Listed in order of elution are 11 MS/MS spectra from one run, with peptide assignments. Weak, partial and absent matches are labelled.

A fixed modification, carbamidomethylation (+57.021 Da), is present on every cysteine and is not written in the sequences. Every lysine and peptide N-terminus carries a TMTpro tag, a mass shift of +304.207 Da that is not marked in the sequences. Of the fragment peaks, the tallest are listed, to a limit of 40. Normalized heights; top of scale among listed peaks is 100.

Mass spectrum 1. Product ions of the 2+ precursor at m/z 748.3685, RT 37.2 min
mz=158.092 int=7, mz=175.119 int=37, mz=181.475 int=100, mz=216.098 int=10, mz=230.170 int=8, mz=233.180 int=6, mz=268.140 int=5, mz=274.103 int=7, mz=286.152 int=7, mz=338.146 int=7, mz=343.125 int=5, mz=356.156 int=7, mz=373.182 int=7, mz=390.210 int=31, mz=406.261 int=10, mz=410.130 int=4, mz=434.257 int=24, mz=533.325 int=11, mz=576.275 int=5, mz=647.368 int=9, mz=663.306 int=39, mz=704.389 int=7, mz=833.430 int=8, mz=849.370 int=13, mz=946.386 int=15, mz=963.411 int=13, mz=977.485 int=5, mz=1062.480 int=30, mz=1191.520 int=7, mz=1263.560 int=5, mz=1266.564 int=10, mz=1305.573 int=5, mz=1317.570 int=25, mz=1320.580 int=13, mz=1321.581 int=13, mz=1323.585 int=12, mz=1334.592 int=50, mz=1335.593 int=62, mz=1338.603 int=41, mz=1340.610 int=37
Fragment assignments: 175.119 -> y1 +R; 390.210 -> y3 +SQ; 576.275 -> y5 +GE; 663.306 -> y6 +S; 849.370 -> y8 +GE; 963.411 -> y9 +N; 1062.480 -> y10 +V; 434.257 -> b1 +E; 533.325 -> b2 +V; 647.368 -> b3 +N; 704.389 -> b4 +G; 833.430 -> b5 +E; 977.485 -> b7 +SG; 158.092 -> y1-NH3; 286.152 -> y2-NH3; 373.182 -> y3-NH3; 946.386 -> y9-NH3; 406.261 -> a1; 274.103 -> int. GES
Candidate: EVNGESGESQR
Reliability: 99%
Cleavages seen: 9 of 10; Species: Mus musculus

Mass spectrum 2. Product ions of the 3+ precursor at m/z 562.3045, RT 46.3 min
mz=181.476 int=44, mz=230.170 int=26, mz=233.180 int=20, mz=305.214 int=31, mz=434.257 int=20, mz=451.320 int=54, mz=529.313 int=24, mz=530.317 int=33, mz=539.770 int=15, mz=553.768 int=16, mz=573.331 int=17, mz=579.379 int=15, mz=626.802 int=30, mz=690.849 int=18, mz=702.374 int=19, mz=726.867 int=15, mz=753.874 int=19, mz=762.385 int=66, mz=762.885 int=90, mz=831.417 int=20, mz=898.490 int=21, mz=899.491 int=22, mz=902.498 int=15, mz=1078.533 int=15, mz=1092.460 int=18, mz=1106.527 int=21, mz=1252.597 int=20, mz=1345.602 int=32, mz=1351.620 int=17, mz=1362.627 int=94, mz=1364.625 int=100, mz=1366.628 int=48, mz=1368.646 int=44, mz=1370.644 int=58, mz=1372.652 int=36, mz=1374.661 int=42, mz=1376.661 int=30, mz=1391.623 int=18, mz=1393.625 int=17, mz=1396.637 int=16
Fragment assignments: 451.320 -> y1 +K; 579.379 -> y2 +Q; 434.257 -> b1 +E; 1106.527 -> b6; 553.768 -> b6^2; 539.770 -> y6-NH3^2; 573.331 -> b2-NH3; 702.374 -> b3-NH3; 831.417 -> b4-NH3; 1078.533 -> a6; 305.214 -> whole tag
Candidate: EREEEEQK
Reliability: 90%
Cleavages seen: 3 of 7

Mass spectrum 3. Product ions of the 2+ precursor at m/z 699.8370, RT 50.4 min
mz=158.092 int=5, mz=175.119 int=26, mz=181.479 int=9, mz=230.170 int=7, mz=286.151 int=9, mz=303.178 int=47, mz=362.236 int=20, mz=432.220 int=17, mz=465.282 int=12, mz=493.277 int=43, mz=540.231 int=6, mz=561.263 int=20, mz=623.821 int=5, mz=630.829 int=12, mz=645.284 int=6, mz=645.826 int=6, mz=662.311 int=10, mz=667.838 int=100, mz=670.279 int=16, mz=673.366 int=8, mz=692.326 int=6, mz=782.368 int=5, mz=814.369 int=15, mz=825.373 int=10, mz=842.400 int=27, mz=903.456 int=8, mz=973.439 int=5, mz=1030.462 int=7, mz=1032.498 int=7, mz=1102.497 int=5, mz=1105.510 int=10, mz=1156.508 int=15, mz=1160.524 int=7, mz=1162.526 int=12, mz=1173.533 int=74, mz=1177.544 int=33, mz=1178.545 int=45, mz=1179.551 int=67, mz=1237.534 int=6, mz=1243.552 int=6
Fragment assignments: 175.119 -> y1 +R; 303.178 -> y2 +Q; 432.220 -> y3 +E; 561.263 -> y4 +E; 662.311 -> y5 +T; 362.236 -> b1 +G; 493.277 -> b2 +M; 158.092 -> y1-NH3; 286.151 -> y2-NH3; 645.284 -> y5-NH3; 842.400 -> y7-CH4SO; 973.439 -> y8-CH4SO; 673.366 -> b4-CH4SO; 903.456 -> b6-CH4SO; 1032.498 -> b7-CH4SO; 465.282 -> a2; 667.838 -> precursor-CH4SO^2
Candidate: GMPM[Oxidation]TEEQR
Reliability: 98%
Cleavages seen: 7 of 8

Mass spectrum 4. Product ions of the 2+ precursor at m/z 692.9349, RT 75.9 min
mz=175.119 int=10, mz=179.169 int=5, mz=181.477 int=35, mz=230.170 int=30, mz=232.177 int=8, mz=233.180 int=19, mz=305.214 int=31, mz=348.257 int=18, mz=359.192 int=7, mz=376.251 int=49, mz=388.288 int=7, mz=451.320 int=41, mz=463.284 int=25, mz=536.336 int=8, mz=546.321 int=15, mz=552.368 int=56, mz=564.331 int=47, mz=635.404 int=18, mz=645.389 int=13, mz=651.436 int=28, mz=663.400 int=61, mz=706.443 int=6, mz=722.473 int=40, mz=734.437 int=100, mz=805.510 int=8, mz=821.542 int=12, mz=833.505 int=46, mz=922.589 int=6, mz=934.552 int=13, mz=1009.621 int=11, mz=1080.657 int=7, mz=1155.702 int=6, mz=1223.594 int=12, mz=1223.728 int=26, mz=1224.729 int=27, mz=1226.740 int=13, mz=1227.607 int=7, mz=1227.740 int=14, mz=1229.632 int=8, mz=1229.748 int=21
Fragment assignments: 451.320 -> y1 +K; 552.368 -> y2 +T; 651.436 -> y3 +V; 722.473 -> y4 +A; 821.542 -> y5 +V; 922.589 -> y6 +T; 1009.621 -> y7 +S; 376.251 -> b1 +A; 463.284 -> b2 +S; 564.331 -> b3 +T; 663.400 -> b4 +V; 734.437 -> b5 +A; 833.505 -> b6 +V; 934.552 -> b7 +T; 546.321 -> b3-H2O; 645.389 -> b4-H2O; 348.257 -> a1; 536.336 -> a3; 635.404 -> a4; 706.443 -> a5; 805.510 -> a6; 359.192 -> int. STVA; 305.214 -> whole tag
Candidate: ASTVAVTK
Reliability: 99%
Cleavages seen: 7 of 7; Species: Mus musculus

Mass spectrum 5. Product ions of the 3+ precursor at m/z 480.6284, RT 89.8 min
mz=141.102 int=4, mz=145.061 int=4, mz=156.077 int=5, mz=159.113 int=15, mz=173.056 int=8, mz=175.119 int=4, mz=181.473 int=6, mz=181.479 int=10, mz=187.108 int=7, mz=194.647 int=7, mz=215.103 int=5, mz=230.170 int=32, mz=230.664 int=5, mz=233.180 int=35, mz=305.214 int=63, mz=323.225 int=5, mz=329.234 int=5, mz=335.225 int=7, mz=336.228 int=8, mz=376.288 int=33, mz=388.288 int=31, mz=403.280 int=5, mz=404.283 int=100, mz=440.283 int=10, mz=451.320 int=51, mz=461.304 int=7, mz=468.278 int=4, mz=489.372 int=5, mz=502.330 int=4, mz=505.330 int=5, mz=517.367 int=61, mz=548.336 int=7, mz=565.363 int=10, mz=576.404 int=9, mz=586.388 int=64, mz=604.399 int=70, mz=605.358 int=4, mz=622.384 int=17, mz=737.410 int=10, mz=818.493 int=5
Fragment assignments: 451.320 -> y1 +K; 565.363 -> y2 +N; 622.384 -> y3 +G; 737.410 -> y4 +D; 404.283 -> b1 +V; 517.367 -> b2 +L; 604.399 -> b3 +S; 818.493 -> b5 +VD; 548.336 -> y2-NH3; 605.358 -> y3-NH3; 586.388 -> b3-H2O; 376.288 -> a1; 489.372 -> a2; 576.404 -> a3; 145.061 -> int. DG-CO; 159.113 -> int. SV-CO; 173.056 -> int. DG; 187.108 -> int. SV; 215.103 -> int. VD; 305.214 -> whole tag
Candidate: VLSVDGNK
Reliability: 99%
Cleavages seen: 7 of 7; Species: Mus musculus

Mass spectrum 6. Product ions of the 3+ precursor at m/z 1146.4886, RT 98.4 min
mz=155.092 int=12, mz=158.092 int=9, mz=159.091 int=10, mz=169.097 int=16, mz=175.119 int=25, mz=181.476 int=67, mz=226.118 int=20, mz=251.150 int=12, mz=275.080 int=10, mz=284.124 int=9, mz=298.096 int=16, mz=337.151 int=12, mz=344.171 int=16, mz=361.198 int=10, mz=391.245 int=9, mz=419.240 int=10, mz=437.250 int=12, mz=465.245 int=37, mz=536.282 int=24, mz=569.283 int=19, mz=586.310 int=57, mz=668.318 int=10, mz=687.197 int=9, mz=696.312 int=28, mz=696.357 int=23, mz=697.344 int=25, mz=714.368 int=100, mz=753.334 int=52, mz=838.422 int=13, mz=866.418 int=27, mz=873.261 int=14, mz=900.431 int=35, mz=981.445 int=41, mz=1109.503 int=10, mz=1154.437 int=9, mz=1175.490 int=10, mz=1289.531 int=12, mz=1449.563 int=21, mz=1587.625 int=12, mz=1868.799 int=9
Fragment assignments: 175.119 -> y1 +R; 361.198 -> y2 +W; 586.310 -> y4 +PQ; 714.368 -> y5 +Q; 900.431 -> y7 +AD; 1175.490 -> y9 +CD; 1289.531 -> y10 +N; 1449.563 -> y11 +C; 465.245 -> b1 +C; 536.282 -> b2 +A; 696.312 -> b3 +C; 753.334 -> b4 +G; 866.418 -> b5 +L; 981.445 -> b6 +D; 1109.503 -> b7 +Q; 158.092 -> y1-NH3; 344.171 -> y2-NH3; 569.283 -> y4-NH3; 697.344 -> y5-NH3; 437.250 -> a1; 668.318 -> a3; 838.422 -> a5; 169.097 -> int. PA; 226.118 -> int. QP; 251.150 -> int. LH; 275.080 -> int. CN; 284.124 -> int. DPA; 298.096 -> int. HC; 419.240 -> int. PALH; 159.091 -> W immonium
Candidate: CACGLDQSCVDPALHCNCDADQPQWR
Reliability: 99%
Cleavages seen: 15 of 25; Species: Mus musculus

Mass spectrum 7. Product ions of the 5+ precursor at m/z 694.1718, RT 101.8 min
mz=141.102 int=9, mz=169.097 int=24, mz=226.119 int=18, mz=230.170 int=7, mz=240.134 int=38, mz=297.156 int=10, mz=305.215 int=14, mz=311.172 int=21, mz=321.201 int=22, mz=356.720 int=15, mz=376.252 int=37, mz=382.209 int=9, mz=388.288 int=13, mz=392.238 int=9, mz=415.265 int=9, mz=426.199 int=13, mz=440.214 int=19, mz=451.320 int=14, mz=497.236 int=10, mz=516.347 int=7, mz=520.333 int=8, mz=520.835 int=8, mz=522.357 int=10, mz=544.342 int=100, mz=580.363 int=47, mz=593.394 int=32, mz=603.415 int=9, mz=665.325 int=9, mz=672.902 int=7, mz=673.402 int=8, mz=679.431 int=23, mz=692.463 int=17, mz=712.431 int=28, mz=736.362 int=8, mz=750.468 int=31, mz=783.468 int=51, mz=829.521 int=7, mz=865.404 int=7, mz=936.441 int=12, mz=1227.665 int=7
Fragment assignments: 580.363 -> y2 +KE; 679.431 -> y3 +V; 750.468 -> y4 +A; 376.252 -> b1 +A; 544.342 -> b3 +PA; 712.431 -> b5 +PA; 783.468 -> b6 +A; 516.347 -> a3; 141.102 -> int. PA-CO; 169.097 -> int. PA; 226.119 -> int. PQ; 240.134 -> int. APA; 297.156 -> int. PQA; 311.172 -> int. APAA; 382.209 -> int. PAAAA; 426.199 -> int. AEPQ; 440.214 -> int. PAAAE; 497.236 -> int. PQAEA; 603.415 -> int. AVK; 305.215 -> whole tag
Candidate: APAPAAPAAAEPQAEAPAAAASSEQSVAVKE
Reliability: 60%

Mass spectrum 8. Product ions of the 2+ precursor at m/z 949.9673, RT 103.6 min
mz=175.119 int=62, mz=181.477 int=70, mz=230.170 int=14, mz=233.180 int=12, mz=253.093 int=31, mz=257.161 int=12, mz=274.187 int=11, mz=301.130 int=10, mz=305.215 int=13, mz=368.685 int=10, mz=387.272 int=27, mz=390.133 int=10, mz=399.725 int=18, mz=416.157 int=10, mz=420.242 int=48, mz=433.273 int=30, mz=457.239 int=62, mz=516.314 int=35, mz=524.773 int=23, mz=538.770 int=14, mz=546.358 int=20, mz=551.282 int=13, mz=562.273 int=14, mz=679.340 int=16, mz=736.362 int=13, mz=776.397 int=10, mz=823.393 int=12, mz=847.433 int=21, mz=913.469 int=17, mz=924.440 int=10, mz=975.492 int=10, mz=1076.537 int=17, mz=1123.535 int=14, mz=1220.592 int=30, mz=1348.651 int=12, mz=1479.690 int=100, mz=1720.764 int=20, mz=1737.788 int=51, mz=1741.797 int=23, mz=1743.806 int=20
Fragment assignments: 175.119 -> y1 +R; 274.187 -> y2 +V; 387.272 -> y3 +I; 516.314 -> y4 +E; 776.397 -> y6 +ME; 847.433 -> y7 +A; 975.492 -> y8 +Q; 1076.537 -> y9 +T; 538.770 -> y9^2; 1220.592 -> y11 +GS; 1348.651 -> y12 +Q; 1479.690 -> y13 +M; 420.242 -> b1 +D; 551.282 -> b2 +M; 679.340 -> b3 +Q; 736.362 -> b4 +G; 823.393 -> b5 +S; 924.440 -> b6 +T; 1123.535 -> b8 +QA; 257.161 -> y2-NH3; 390.133 -> int. MEE; 305.215 -> whole tag
Candidate: DMQGSTQAMEEIVR
Reliability: 99%
Cleavages seen: 12 of 13; Species: Mus musculus

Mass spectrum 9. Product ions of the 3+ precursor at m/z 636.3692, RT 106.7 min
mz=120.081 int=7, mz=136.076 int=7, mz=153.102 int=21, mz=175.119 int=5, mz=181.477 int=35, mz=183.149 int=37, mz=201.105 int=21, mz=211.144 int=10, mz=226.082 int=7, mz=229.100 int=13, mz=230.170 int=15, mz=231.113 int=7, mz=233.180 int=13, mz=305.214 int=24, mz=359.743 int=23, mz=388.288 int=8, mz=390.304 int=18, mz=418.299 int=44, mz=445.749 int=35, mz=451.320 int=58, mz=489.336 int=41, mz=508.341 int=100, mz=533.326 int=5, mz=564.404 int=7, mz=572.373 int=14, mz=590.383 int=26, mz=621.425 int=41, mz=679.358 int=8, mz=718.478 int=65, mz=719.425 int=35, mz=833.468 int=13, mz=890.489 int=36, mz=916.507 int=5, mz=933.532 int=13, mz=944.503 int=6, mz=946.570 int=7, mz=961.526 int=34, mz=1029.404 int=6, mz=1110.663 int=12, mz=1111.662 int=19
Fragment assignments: 451.320 -> y1 +K; 508.341 -> y2 +G; 621.425 -> y3 +L; 718.478 -> y4 +P; 359.743 -> y4^2; 946.570 -> y6 +PM; 418.299 -> b1 +I; 489.336 -> b2 +A; 590.383 -> b3 +T; 719.425 -> b4 +E; 833.468 -> b5 +N; 890.489 -> b6 +G; 961.526 -> b7 +A; 572.373 -> b3-H2O; 944.503 -> b7-NH3; 390.304 -> a1; 933.532 -> a7; 183.149 -> int. PL-CO; 201.105 -> int. PM-CO; 211.144 -> int. PL; 229.100 -> int. PM; 305.214 -> whole tag
Candidate: IATENGAPMPLGK
Reliability: 99%
Cleavages seen: 11 of 12

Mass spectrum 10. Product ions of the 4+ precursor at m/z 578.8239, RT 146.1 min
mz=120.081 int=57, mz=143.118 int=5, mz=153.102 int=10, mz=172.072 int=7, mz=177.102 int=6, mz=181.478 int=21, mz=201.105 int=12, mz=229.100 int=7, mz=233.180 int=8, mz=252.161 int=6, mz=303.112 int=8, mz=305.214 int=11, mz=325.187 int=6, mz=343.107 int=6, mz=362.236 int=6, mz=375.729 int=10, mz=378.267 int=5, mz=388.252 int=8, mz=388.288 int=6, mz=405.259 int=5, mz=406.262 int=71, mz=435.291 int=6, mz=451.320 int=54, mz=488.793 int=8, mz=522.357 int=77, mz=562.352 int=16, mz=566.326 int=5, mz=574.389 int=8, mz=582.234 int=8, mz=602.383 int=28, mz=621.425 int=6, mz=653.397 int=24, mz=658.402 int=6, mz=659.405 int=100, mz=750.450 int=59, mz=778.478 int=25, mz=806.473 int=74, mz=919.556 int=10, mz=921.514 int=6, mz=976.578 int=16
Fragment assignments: 451.320 -> y1 +K; 522.357 -> y2 +A; 653.397 -> y3 +M; 750.450 -> y4 +P; 375.729 -> y4^2; 921.514 -> y6 +GN; 406.262 -> b1 +T; 602.383 -> b3 +PV; 659.405 -> b4 +G; 806.473 -> b5 +F; 919.556 -> b6 +I; 976.578 -> b7 +G; 378.267 -> a1; 574.389 -> a3; 778.478 -> a5; 172.072 -> int. GN; 201.105 -> int. PM-CO; 229.100 -> int. PM; 303.112 -> int. GNM; 120.081 -> F immonium; 305.214 -> whole tag
Candidate: TPVGFIGLGNMGNPMAK
Reliability: 99%
Cleavages seen: 11 of 16

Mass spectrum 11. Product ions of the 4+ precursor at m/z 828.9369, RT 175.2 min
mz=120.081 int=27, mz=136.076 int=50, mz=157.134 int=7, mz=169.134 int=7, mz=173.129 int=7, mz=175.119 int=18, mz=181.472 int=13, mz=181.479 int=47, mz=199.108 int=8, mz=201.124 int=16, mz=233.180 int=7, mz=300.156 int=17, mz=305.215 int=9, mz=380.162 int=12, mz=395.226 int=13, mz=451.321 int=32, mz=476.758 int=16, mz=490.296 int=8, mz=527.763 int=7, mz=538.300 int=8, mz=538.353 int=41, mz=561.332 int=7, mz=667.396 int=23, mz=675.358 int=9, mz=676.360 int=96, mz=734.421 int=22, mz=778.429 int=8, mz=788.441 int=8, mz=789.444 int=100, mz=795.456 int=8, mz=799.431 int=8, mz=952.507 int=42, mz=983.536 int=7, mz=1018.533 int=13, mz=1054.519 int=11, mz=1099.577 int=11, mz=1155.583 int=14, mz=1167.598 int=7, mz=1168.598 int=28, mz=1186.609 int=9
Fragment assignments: 451.321 -> y1 +K; 538.353 -> y2 +S; 667.396 -> y3 +E; 795.456 -> y4 +Q; 983.536 -> y6 +ST; 1155.583 -> y8 +GD; 490.296 -> b2 +NA; 561.332 -> b3 +A; 676.360 -> b4 +D; 789.444 -> b5 +L; 952.507 -> b6 +Y; 1099.577 -> b7 +F; 1186.609 -> b8 +S; 778.429 -> y4-NH3; 1168.598 -> b8-H2O; 173.129 -> int. SL-CO; 201.124 -> int. SL; 300.156 -> int. ADL; 120.081 -> F immonium; 136.076 -> Y immonium; 305.215 -> whole tag
Candidate: NAADLYFSLLQGFINSVGDSTQESK
Reliability: 99%
Cleavages seen: 13 of 24; Species: Mus musculus

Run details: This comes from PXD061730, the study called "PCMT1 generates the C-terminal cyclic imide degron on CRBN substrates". Organisms in this study: Homo sapiens and Mus musculus. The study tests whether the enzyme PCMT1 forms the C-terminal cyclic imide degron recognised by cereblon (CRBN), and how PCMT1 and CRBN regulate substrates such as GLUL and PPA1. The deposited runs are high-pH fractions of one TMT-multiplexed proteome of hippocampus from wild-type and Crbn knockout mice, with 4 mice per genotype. The sample: run type: fraction series; material: hippocampus; tmt channels: wild type and Crbn knockout mice (4 each); fraction: 14. The enzyme used for digestion was trypsin. Spectra were recorded on Orbitrap Eclipse using HCD fragmentation.